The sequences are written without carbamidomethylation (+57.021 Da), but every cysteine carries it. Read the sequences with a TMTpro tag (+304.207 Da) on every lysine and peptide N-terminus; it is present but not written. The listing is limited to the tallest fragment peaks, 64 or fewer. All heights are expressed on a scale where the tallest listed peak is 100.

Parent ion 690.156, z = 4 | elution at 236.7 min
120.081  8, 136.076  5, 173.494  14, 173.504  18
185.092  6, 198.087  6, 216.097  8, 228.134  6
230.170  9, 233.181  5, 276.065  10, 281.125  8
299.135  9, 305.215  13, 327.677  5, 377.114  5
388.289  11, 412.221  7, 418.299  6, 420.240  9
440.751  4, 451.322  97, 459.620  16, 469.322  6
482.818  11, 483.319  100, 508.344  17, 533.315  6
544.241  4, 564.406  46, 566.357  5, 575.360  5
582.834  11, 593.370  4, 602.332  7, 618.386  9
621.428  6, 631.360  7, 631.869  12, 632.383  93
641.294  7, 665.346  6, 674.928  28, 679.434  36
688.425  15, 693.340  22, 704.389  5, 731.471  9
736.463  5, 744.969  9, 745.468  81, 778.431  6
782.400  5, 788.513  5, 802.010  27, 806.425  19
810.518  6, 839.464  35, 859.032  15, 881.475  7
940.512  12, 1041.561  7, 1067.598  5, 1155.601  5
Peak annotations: [(185.092, "internal PS"), (198.087, "internal NT-H2O"), (216.097, "internal NT"), (228.134, "internal NL"), (276.065, "internal CD"), (281.125, "internal PSN-H2O"), (299.135, "internal PSN"), (305.215, "whole tag"), (377.114, "internal TCD"), (412.221, "internal PSNL"), (420.240, "b1"), (451.322, "y1"), (483.319, "b3++"), (564.406, "y2"), (566.357, "b5-H2O++"), (575.360, "b5++"), (632.383, "b6++"), (679.434, "y3"), (736.463, "b8-H2O++"), (745.468, "b8++"), (802.010, "b9++"), (839.464, "y4"), (859.032, "b10++"), (940.512, "y5"), (1041.561, "y6"), (1155.601, "y7")]
Candidate peptides:
- DLKPSNLLLNTTCDLK [about even, 50%]
- DLKPSNLLINTTCDLK [about even, 50%]
Neutral mass: 2756.595 Da

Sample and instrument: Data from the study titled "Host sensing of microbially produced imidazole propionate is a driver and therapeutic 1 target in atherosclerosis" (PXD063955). Taxon: Mus musculus. Protease for the digest: trypsin. Measured on Orbitrap Fusion (HCD).